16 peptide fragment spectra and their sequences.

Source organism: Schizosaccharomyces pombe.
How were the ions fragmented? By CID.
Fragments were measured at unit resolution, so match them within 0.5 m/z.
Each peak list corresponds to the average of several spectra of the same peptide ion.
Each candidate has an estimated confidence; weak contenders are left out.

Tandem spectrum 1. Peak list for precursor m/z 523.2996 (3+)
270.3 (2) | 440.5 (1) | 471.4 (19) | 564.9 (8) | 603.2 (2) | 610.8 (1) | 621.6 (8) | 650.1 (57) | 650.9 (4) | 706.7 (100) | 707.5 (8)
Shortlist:
- GVLGLVDLTYFSRK, probability 0.90
Source protein: CRAL-TRIO domain-containing protein C365.01 (SPBC365.01, Q9UUC2)
Organism: Schizosaccharomyces pombe
Residues the ladder does not order: G1-V2, V6-K14
Fragment matches: y9 2+ 564.9; y10 2+ 621.6; y11 2+ 650.1; y12 2+ 706.7; y12 3+ 471.4

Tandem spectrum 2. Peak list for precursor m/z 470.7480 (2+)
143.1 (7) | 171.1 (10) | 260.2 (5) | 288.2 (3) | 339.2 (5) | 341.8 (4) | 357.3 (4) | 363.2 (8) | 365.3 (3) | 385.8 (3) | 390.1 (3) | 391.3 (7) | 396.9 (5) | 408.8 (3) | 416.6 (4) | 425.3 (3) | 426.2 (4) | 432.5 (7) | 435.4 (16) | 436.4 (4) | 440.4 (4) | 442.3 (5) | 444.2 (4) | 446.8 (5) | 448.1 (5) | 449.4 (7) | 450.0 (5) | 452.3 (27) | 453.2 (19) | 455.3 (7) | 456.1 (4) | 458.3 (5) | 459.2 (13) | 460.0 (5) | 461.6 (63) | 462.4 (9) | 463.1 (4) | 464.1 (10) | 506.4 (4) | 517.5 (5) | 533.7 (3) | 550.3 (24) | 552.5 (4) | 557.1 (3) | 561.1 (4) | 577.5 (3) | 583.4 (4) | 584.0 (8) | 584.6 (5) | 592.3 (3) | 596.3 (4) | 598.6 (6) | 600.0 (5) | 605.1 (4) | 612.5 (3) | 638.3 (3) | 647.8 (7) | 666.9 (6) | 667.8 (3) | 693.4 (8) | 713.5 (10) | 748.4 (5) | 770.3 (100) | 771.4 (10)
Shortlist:
- GLGYDFLR, probability 0.99
Source protein: Uncharacterized GTP-binding protein P8A3.11c, mitochondrial (SPAP8A3.11c, Q9UT06)
Organism: Schizosaccharomyces pombe
Residues the ladder does not order: G1-L2, L7-R8
Fragment matches: y2 288.2; y3 435.4; y4 550.3; y5 713.5; y6 770.3; b2 171.1; b4 391.3; b5 506.4; b7-H2O 748.4; a2 143.1; a4 363.2; prec-H2O 2+ 461.6; y3 13C 436.4; y6 13C 771.4

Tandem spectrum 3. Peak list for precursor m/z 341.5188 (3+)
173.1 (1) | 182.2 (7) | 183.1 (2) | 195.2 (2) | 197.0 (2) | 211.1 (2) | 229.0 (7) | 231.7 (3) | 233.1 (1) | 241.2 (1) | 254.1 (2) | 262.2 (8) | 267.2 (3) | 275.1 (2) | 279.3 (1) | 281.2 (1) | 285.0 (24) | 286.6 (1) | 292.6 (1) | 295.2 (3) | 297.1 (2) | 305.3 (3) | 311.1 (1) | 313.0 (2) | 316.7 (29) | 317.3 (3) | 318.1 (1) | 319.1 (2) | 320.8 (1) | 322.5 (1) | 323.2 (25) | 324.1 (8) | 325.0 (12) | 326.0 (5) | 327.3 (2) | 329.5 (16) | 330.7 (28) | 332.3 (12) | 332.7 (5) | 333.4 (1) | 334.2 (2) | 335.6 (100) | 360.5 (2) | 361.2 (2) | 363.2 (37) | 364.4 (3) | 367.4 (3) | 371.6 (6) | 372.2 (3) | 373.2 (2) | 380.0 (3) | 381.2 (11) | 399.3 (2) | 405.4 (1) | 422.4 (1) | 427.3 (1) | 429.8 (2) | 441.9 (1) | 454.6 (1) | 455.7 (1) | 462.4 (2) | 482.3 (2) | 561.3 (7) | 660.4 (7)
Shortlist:
- FHLYVTSR, probability 0.95
Source protein: Large ribosomal subunit protein bL28m (mrpl24, O60091)
Organism: Schizosaccharomyces pombe
Residues the ladder does not order: F1-H2, L3-Y4, S7-R8
Fragment matches: y2 262.2; y3 363.2; y4 462.4; y4 2+ 231.7; b2 285.0; b4 561.3; b5 660.4; b5 2+ 330.7; b6 2+ 381.2; b2-H2O 267.2; prec-H2O 3+ 335.6; y3 13C 364.4

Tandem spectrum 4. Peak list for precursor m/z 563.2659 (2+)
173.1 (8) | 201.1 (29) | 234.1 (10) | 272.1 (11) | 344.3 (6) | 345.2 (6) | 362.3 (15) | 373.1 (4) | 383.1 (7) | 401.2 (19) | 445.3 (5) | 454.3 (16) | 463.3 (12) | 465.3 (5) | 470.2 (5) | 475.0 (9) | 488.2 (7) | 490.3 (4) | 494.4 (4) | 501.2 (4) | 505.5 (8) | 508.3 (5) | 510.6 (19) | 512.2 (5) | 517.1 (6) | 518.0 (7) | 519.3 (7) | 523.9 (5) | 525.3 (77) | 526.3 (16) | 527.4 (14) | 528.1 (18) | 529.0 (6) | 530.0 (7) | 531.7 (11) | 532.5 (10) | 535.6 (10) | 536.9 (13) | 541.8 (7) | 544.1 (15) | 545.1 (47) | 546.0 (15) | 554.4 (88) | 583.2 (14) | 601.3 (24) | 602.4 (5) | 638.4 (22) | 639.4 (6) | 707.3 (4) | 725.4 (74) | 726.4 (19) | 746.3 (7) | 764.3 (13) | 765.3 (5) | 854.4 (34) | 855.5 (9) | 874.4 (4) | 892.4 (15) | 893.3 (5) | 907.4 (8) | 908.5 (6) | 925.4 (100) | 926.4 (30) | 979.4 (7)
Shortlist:
- AEAEMQTAFK, probability 0.99
Source protein: Putative ribosomal recycling factor, mitochondrial (rrf1, O74734)
Organism: Schizosaccharomyces pombe
Residues the ladder does not order: A1-E2, M5-F9
Fragment matches: y6 725.4; y7 854.4; y8 925.4; y8 2+ 463.3; b2 201.1; b3 272.1; b4 401.2; b9 979.4; y6-H2O 707.3; y8-H2O 907.4; b4-H2O 383.1; a2 173.1; a4 373.1; prec-H2O 2+ 554.4; y6 13C 726.4; y7 13C 855.5; y8 13C 926.4

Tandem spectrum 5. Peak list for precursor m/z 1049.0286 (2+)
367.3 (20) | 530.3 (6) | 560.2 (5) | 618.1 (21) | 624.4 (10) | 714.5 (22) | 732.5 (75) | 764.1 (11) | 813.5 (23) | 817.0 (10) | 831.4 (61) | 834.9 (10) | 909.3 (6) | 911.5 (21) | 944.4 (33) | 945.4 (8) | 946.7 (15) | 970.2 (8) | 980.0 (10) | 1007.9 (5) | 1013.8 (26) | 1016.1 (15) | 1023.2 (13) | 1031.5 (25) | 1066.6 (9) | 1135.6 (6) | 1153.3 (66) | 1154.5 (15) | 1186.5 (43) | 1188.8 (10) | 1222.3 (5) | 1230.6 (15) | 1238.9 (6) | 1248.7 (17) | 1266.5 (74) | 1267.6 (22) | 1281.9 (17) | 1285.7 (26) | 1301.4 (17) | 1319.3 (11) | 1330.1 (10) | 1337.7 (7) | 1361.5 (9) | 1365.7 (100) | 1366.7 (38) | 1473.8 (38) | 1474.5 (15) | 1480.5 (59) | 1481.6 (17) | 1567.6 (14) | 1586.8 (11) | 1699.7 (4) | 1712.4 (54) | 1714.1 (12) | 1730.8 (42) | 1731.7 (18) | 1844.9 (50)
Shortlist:
- DPNALISTVELLVDSYNPH, probability 0.99
Source protein: 26S proteasome regulatory subunit rpn2 (rpn2, O74762)
Organism: Schizosaccharomyces pombe
Residues the ladder does not order: D1-A4, S7-T8, E10-L11, P18-H19
Fragment matches: y3 367.3; y4 530.3; y6 732.5; y7 831.4; y8 944.4; y10 1186.5; y11 1285.7; y13 1473.8; y14 1586.8; y15 1699.7; b6 624.4; b9 911.5; b11 1153.3; b12 1266.5; b13 1365.7; b14 1480.5; b15 1567.6; b16 1730.8; b17 1844.9; b11-H2O 1135.6; b12-H2O 1248.7; a13 1337.7; y8 13C 945.4; b11 13C 1154.5; b12 13C 1267.6; b13 13C 1366.7; b14 13C 1481.6; b16 13C 1731.7

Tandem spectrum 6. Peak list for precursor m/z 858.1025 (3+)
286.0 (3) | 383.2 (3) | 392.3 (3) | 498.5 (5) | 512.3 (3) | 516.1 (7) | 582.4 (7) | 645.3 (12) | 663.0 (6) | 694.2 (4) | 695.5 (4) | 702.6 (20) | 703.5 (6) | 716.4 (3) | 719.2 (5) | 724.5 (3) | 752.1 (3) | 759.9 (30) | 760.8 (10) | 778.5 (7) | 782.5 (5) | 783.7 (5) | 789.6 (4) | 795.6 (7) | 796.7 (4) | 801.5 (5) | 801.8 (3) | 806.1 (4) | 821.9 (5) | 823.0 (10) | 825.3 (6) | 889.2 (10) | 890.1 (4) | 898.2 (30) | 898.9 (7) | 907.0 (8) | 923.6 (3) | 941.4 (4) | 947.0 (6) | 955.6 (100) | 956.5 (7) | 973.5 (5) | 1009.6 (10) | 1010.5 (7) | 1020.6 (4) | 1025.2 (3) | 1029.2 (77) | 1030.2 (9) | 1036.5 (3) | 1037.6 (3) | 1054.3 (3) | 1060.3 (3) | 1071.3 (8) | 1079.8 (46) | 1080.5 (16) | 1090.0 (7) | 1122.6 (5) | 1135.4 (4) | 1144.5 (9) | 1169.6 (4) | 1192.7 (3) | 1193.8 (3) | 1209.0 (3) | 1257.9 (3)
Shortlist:
- GLDETFDEFDPIALGVASLAQVHK, probability 0.99
Source protein: ABC1 family protein MCP2 homolog (SPBC15C4.02, O60111)
Organism: Schizosaccharomyces pombe
Residues the ladder does not order: G1-D3, E8-F9, P11-I12, G15-S18, A20-Q21, V22-K24
Fragment matches: y3 383.2; y5 582.4; y6 695.5; y10 1009.6; y11 1122.6; y12 1193.8; y14 2+ 702.6; y15 2+ 759.9; y17 2+ 898.2; y18 2+ 955.6; y19 2+ 1029.2; y20 2+ 1079.8; y21 2+ 1144.5; b5 516.1; b7 778.5; b10 1169.6; b9-H2O 1036.5; y17-H2O 2+ or b8-H2O 889.2; y10 13C 1010.5

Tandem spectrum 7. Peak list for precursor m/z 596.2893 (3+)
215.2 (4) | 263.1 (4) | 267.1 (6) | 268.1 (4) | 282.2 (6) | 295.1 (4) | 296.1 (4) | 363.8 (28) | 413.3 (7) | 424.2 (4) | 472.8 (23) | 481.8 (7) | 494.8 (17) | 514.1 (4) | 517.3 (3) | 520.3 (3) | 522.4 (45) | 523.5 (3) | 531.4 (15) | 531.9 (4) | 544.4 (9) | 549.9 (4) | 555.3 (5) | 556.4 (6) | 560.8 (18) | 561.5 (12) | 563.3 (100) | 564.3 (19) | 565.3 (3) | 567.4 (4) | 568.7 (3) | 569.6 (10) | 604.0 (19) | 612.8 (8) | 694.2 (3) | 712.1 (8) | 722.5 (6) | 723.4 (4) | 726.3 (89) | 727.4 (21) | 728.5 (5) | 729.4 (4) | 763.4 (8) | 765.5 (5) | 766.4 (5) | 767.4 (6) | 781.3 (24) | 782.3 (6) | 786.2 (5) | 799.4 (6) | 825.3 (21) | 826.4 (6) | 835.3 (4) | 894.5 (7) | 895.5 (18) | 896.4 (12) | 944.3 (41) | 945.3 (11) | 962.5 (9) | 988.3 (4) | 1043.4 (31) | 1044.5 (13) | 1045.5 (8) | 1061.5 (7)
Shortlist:
- ESLKDPEYVYPDFGK, probability 0.90
Source protein: Ubiquitin-activating enzyme E1 1 (ptr3, O94609)
Organism: Schizosaccharomyces pombe
Residues the ladder does not order: E1-E7, P11-K15
Fragment matches: y5 563.3; y6 726.3; y6 2+ 363.8; y7 825.3; y7 2+ 413.3; y8 2+ 494.8; b7 799.4; b8 962.5; b8 2+ 481.8; b9 1061.5; b9 2+ 531.4; b10 2+ 612.8; b5-H2O 555.3; b7-H2O 781.3; b8-H2O 2+ 472.8; b9-H2O 1043.4; b9-H2O 2+ 522.4; b10-H2O 2+ 604.0; y5 13C 564.3; y6 13C 727.4; b7-H2O 13C 782.3; y7 13C 826.4; b9-H2O 13C 1044.5

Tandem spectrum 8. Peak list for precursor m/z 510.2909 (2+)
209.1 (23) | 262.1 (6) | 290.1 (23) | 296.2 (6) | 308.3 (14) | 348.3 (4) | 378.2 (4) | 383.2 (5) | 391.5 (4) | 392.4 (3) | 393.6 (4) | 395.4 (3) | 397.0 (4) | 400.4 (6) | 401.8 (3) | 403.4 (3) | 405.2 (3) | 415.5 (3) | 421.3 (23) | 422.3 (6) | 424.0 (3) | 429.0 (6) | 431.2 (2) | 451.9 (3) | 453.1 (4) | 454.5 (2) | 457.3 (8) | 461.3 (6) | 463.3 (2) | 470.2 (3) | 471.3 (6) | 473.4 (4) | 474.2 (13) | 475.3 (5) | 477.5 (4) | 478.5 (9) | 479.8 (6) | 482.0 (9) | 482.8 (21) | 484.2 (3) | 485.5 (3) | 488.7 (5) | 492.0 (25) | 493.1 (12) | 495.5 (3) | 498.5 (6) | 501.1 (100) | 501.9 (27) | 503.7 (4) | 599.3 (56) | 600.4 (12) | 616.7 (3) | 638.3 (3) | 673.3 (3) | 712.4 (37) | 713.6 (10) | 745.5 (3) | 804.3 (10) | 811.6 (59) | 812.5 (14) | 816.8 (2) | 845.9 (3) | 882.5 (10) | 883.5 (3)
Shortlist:
- HAVIPVNNR, probability 0.99
Source protein: Meiotically up-regulated gene 190 protein (mug190, Q9USG8)
Organism: Schizosaccharomyces pombe
Residues the ladder does not order: P5-R9
Fragment matches: y5 599.3; y6 712.4; y7 811.6; y8 882.5; b2 209.1; b3 308.3; b4 421.3; b3-H2O 290.1; prec-H2O 2+ 501.1; b4 13C 422.3; y5 13C 600.4; y6 13C 713.6; y7 13C 812.5; y8 13C 883.5

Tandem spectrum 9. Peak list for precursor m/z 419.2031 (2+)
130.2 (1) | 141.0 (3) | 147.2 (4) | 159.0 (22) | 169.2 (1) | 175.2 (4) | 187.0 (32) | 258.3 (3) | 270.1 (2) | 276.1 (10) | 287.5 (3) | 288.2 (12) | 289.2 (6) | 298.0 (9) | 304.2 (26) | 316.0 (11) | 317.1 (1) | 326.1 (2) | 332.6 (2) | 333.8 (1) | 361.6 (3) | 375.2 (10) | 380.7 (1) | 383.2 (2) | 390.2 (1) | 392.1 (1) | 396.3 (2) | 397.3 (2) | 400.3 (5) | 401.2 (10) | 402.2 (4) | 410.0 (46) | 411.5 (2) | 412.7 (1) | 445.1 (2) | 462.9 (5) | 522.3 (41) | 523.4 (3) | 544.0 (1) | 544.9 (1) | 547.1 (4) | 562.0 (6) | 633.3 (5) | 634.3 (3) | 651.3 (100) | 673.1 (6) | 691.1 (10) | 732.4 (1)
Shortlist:
- DAEFVEK, probability 0.99
Source protein: Obg-like ATPase 1 (SPAC27E2.03c, O13998)
Organism: Schizosaccharomyces pombe
Residues the ladder does not order: none
Fragment matches: y1 147.2; y2 276.1; y3 375.2; y4 522.3; y5 651.3; y6 2+ 361.6; b2 187.0; b3 316.0; b5 562.0; b6 691.1; y5-H2O 633.3; b3-H2O 298.0; b4-H2O 445.1; b6-H2O 673.1; a2 159.0; a3 288.2; prec-H2O 2+ 410.0; y4 13C 523.4

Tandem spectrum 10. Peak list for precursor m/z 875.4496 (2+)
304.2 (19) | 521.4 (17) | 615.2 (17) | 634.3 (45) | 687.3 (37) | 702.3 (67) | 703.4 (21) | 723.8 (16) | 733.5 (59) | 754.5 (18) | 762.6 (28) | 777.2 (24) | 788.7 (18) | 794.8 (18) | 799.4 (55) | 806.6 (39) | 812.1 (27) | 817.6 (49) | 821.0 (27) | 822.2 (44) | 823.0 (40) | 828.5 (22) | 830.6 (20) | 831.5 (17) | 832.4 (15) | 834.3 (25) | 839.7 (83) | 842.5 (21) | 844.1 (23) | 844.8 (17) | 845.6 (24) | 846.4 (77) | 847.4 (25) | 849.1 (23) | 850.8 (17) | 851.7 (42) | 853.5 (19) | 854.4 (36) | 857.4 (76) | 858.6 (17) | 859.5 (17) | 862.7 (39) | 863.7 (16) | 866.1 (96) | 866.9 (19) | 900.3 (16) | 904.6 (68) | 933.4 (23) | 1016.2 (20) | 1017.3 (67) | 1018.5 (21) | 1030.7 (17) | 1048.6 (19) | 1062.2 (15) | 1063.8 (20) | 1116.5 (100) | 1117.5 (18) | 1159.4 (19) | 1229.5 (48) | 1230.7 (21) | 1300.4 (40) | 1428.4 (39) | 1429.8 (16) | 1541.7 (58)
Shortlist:
- HALQAIVLSDSYNYR, probability 0.99
Source protein: Translation initiation factor eIF2B subunit epsilon (tif225, P56287)
Organism: Schizosaccharomyces pombe
Residues the ladder does not order: H1-A2, Y12-R15
Fragment matches: y4 615.2; y5 702.3; y7 904.6; y8 1017.3; y9 1116.5; y10 1229.5; y11 1300.4; y12 1428.4; y13 1541.7; b5 521.4; b6 634.3; b7 733.5; b8 846.4; b9 933.4; b10 1048.6; b3-H2O 304.2; b8-H2O 828.5; prec-H2O 2+ 866.1; y5 13C 703.4; b8 13C 847.4; y10 13C 1230.7

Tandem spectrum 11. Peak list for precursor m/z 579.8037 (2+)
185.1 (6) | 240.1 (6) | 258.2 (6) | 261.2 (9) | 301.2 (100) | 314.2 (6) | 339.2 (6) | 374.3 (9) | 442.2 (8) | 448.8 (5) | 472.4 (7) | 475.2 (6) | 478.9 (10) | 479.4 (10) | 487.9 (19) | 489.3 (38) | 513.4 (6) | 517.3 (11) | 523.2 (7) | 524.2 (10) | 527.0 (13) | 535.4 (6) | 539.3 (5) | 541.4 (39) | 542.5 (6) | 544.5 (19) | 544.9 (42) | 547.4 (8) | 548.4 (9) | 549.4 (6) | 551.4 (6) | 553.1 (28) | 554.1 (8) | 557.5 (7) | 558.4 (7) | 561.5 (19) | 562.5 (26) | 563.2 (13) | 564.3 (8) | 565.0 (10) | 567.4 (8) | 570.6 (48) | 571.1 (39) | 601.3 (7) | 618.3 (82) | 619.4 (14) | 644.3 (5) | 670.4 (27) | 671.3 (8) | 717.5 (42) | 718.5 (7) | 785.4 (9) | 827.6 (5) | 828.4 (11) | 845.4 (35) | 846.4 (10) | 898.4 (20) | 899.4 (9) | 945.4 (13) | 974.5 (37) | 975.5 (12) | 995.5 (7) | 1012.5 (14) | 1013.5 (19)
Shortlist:
- ALEQVEDLNK, probability 0.99
Source protein: Nucleoporin alm1 (alm1, Q9UTK5)
Organism: Schizosaccharomyces pombe
Residues the ladder does not order: none
Fragment matches: y2 261.2; y3 374.3; y4 489.3; y5 618.3; y6 717.5; y7 845.4; y8 974.5; y8 2+ 487.9; y9 2+ 544.5; b2 185.1; b3 314.2; b4 442.2; b5 541.4; b6 670.4; b7 785.4; b8 898.4; b9 1012.5; y5-NH3 601.3; y7-NH3 828.4; y8-H2O 2+ 478.9; b5-NH3 524.2; b9-NH3 995.5; a5 513.4; prec-H2O 2+ 570.6; b5 13C 542.5; y5 13C 619.4; b6 13C 671.3; y6 13C 718.5; y7 13C 846.4; b8 13C 899.4; y8 13C 975.5

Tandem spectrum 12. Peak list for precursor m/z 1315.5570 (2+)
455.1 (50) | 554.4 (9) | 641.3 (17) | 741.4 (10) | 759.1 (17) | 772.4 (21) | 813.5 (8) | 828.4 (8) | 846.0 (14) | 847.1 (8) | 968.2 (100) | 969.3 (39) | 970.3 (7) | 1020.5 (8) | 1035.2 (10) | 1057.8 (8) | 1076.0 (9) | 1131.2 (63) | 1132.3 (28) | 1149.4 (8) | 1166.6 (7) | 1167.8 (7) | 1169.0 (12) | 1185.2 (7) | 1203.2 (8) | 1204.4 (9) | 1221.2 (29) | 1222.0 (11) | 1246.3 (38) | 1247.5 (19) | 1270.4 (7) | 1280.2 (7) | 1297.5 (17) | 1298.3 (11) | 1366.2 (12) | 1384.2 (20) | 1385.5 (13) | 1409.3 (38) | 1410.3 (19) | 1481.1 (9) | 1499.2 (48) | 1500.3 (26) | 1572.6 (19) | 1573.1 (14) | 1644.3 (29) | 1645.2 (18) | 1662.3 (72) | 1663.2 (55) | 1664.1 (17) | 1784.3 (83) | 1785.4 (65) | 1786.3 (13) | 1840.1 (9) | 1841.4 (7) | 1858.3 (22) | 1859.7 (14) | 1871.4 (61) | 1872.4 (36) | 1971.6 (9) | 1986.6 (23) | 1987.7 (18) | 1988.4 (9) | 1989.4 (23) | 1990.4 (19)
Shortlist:
- FGYIYDSPDYYDYPVMSVPSDH, probability 0.99
Source protein: Glucose-6-phosphate 1-dehydrogenase (zwf1, O00091)
Organism: Schizosaccharomyces pombe
Residues the ladder does not order: F1-Y5, P8-D9, P14-V15, S17-V18, P19-H22
Fragment matches: y4 455.1; y9 968.2; y10 1131.2; y11 1246.3; y12 1409.3; y13 1572.6; y15 1784.3; y16 1871.4; y17 1986.6; b6 759.1; b7 846.0; b10 1221.2; b11 1384.2; b12 1499.2; b13 1662.3; b15 1858.3; b16 1989.4; y20-H2O 2+ 1204.4; b10-H2O 1203.2; b11-H2O 1366.2; b13-H2O 1644.3; b15-NH3 1841.4; b16-H2O 1971.6; b7 13C 847.1; y9 13C 969.3; y10 13C 1132.3; b10 13C 1222.0; y11 13C 1247.5; y12 13C 1410.3; b12 13C 1500.3; b13-H2O 13C 1645.2; b13 13C 1663.2; y15 13C 1785.4; y16 13C 1872.4; y17 13C 1987.7; b16 13C 1990.4

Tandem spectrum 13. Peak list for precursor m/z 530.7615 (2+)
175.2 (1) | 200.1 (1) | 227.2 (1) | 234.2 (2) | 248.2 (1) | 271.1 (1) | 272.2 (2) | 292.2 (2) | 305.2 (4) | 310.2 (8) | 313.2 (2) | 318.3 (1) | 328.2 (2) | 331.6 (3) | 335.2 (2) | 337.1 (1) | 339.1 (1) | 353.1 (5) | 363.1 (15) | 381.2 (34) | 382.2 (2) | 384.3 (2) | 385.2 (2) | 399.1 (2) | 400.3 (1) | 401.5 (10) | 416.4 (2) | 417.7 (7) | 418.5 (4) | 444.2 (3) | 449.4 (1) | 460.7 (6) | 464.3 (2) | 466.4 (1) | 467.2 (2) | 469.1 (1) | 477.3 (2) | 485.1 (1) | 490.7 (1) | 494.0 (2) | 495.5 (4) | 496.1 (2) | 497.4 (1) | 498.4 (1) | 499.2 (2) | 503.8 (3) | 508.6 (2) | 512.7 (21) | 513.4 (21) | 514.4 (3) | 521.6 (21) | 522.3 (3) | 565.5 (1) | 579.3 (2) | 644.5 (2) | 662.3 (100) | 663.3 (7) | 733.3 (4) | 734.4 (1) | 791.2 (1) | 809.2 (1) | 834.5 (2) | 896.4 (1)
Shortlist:
- EPTAPTTESK, probability 0.99
Source protein: Protein vip1 (vip1, P87216)
Organism: Schizosaccharomyces pombe
Residues the ladder does not order: E1-P2, P5-T6, S9-K10
Fragment matches: y2 234.2; y3 363.1; y4 464.3; y6 662.3; y6 2+ 331.6; y7 733.3; y8 834.5; y8 2+ 417.7; b3-H2O 310.2; b4-H2O 381.2; prec-H2O 2+ 521.6; b4-H2O 13C 382.2; y6 13C 663.3; y7 13C 734.4

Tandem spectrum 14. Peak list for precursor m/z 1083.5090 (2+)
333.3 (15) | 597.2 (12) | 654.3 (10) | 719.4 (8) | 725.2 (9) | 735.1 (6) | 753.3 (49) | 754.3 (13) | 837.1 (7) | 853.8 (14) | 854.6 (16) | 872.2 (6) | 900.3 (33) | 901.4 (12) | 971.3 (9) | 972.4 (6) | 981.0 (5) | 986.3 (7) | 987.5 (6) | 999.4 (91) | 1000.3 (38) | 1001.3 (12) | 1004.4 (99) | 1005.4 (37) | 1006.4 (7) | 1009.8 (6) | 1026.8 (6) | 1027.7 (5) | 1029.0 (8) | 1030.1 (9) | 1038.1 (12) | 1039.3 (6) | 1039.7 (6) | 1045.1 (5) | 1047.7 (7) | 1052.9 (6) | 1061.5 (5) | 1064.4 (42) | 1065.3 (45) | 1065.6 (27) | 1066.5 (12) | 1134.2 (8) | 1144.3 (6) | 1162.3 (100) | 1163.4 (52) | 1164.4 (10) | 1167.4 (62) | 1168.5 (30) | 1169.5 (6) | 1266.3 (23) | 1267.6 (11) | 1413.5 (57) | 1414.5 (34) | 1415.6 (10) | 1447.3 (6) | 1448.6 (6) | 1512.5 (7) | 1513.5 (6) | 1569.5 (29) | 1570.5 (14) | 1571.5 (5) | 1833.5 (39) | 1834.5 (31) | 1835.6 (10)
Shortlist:
- IGC[Carbamidomethyl]EHGVFVYPGMGTIDGTR, probability 0.99
Source protein: Uncharacterized aminotransferase C1771.03c (SPBC1773.03c, O94562)
Organism: Schizosaccharomyces pombe
Residues the ladder does not order: G2-E4, P11-M13, G14-D17, G18-R20
Fragment matches: y3 333.3; y7 719.4; y10 1004.4; y11 1167.4; y12 1266.3; y13 1413.5; y14 1512.5; y15 1569.5; y16 2+ 853.8; y19 2+ 1026.8; b5 597.2; b6 654.3; b7 753.3; b8 900.3; b9 999.4; b10 1162.3; b13 1447.3; b17 1833.5; y10-H2O 986.3; b7-H2O 735.1; b10-H2O 1144.3; a7 725.2; a8 872.2; a9 971.3; b7 13C 754.3; b8 13C 901.4; b9 13C 1000.3; y10 13C 1005.4; b10 13C 1163.4; y11 13C 1168.5; y13 13C 1414.5; y14 13C 1513.5; y15 13C 1570.5; b17 13C 1834.5

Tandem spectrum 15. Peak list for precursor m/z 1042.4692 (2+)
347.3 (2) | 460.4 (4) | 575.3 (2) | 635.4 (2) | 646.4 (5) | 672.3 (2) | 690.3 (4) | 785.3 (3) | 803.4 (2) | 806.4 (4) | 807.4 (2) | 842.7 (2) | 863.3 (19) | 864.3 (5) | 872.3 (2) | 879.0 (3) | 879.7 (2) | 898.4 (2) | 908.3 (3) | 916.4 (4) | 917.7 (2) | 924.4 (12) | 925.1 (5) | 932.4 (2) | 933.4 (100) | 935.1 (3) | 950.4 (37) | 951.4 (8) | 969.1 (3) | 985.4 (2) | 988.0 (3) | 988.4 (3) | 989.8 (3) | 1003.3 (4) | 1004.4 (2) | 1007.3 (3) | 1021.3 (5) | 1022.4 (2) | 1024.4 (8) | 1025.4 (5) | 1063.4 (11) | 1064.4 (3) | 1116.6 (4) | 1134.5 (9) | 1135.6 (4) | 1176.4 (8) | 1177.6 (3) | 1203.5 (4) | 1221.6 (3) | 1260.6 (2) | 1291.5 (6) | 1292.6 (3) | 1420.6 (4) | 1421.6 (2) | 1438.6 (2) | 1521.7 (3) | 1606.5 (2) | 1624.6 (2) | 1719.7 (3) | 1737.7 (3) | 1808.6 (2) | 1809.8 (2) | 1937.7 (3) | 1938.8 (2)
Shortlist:
- FAPSC[Carbamidomethyl]TEDLLSGC[Carbamidomethyl]GELAEK, probability 0.99
Source protein: Probable guanine deaminase (SPCC1672.03c, O14057)
Organism: Schizosaccharomyces pombe
Residues the ladder does not order: P3-C5, T6-E7, G14-E15
Fragment matches: y3 347.3; y4 460.4; y7 806.4; y8 863.3; y9 950.4; y10 1063.4; y11 1176.4; y12 1291.5; y14 1521.7; y17 2+ 933.4; y18 2+ 969.1; b8 908.3; b9 1021.3; b10 1134.5; b11 1221.6; b13 1438.6; b15 1624.6; b16 1737.7; b17 1808.6; b18 1937.7; y9-H2O 932.4; y17-H2O 2+ 924.4; b9-H2O 1003.3; b10-H2O 1116.6; b11-H2O 1203.5; b12-H2O 1260.6; b15-H2O 1606.5; b16-H2O 1719.7; y7 13C 807.4; y8 13C 864.3; y9 13C 951.4; b9-H2O 13C 1004.4; b9 13C 1022.4; y10 13C 1064.4; b10 13C 1135.6; y11 13C 1177.6; y12 13C 1292.6; b18 13C 1938.8

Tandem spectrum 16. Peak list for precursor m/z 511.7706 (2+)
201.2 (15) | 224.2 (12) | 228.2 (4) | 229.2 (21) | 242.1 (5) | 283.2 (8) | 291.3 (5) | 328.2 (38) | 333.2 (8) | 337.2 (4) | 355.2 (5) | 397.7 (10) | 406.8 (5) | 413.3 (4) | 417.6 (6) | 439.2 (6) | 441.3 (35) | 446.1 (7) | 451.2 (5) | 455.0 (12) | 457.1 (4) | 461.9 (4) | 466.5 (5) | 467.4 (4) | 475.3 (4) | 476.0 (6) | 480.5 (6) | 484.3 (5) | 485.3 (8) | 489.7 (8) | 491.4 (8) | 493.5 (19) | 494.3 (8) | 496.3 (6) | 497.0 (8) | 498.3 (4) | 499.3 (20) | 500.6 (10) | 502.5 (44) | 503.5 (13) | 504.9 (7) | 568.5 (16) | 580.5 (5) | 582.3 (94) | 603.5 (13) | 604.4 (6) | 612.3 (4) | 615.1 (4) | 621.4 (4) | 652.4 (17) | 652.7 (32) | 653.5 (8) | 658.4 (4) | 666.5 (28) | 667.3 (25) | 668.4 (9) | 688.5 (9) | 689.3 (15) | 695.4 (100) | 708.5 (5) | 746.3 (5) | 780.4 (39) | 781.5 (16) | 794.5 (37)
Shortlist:
- DLVLPM[Oxidation]YR, probability 0.98
Source protein: Uncharacterized FAD-binding protein C12C2.03c (SPBC12C2.03c, Q09744)
Organism: Schizosaccharomyces pombe
Residues the ladder does not order: D1-L2, M6-R8
Fragment matches: y3 485.3; y4 582.3; y5 695.4; y6 794.5; y6 2+ 397.7; b2 229.2; b3 328.2; b4 441.3; a2 201.2; a4 413.3; prec-H2O 2+ 502.5